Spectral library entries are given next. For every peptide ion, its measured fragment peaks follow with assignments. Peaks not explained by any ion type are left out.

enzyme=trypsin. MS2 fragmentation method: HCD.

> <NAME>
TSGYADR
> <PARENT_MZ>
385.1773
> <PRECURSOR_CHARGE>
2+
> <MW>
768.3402
mz;INTENSITY %;annotation
668.300;41;y6
650.286;7;y6-H2O
581.267;100;y5
524.244;35;y4
361.183;36;y3
344.156;14;y3-NH3
273.119;12;y2-NH3
228.097;12;b3-H2O
221.091;7;internal GY
193.096;8;internal GY-CO
189.086;25;b2
175.118;65;y1
171.075;8;b2-H2O
161.091;58;a2
158.092;15;y1-NH3
157.108;6;y1-H2O
145.060;6;internal SG
136.075;26;imm Y
127.050;5;internal SG-H2O
117.065;6;internal SG-CO
112.086;7;imm R-NH3
74.060;21;a1
Estimated probability: 98%

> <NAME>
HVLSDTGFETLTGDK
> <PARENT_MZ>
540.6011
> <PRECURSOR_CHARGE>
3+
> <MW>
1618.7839
mz;INTENSITY %;annotation
968.450;17;b9-H2O
857.411;22;b8
763.380;68;y7
745.371;31;y7-H2O
710.345;97;b7
692.330;31;y13 2+
634.338;58;y6
552.279;36;b5
533.296;33;y5
420.208;64;y4
350.217;17;b3
346.670;24;b7-H2O 2+
332.203;18;b3-H2O
319.161;50;y3
318.160;28;b6-H2O 2+
209.137;28;a2
201.122;15;internal LS
147.112;22;y1
129.102;31;y1-H2O
120.080;100;imm F
Estimated probability: 99%

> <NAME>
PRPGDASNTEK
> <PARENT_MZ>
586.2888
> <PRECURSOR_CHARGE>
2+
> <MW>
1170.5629
mz;INTENSITY %;annotation
1025.468;72;b10
918.418;100;y9
795.386;56;b8
649.314;59;y6
577.780;58;prec-NH3 2+
448.715;42;b9 2+
258.143;35;y2-H2O
254.161;76;b2
147.113;55;y1
129.102;48;y1-H2O
Estimated probability: 99%

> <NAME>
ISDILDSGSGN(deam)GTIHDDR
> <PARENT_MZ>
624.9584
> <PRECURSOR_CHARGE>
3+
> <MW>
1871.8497
mz;INTENSITY %;annotation
1331.547;41;y13
1129.473;25;y11
928.409;44;y8
880.393;35;y17 2+
813.386;88;y7
666.275;69;y13 2+
608.765;38;y12 2+
542.235;35;y4
429.234;39;b4
407.197;24;y7 2+
401.241;51;a4
316.150;100;b3
298.140;38;b3-H2O
290.144;52;y2
263.102;59;y4-NH3 2+
201.123;73;b2
175.118;66;y1
Estimated probability: 98%

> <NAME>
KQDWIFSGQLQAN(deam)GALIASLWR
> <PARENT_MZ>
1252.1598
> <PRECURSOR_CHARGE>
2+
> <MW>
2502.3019
mz;INTENSITY %;annotation
1832.941;27;y17
1686.880;26;y16 isotope
1685.881;22;y16
1598.851;20;y15
1541.850;6;y14
1517.754;13;b13
1413.781;17;y13
1300.695;20;y12
1203.622;6;b10
1172.641;23;y11
1101.605;62;y10
1090.541;9;b9
1084.598;8;y10-NH3
986.579;100;y9
858.522;8;y7
818.423;9;b6
745.441;9;y6
671.354;18;b5
632.351;16;y5
561.312;10;y4
558.278;11;b4
543.256;8;internal QDWI
530.273;8;a4
415.198;9;internal DWI
372.188;12;b3
354.179;7;b3-H2O
302.115;8;internal DW
175.118;9;y1
Estimated probability: 99%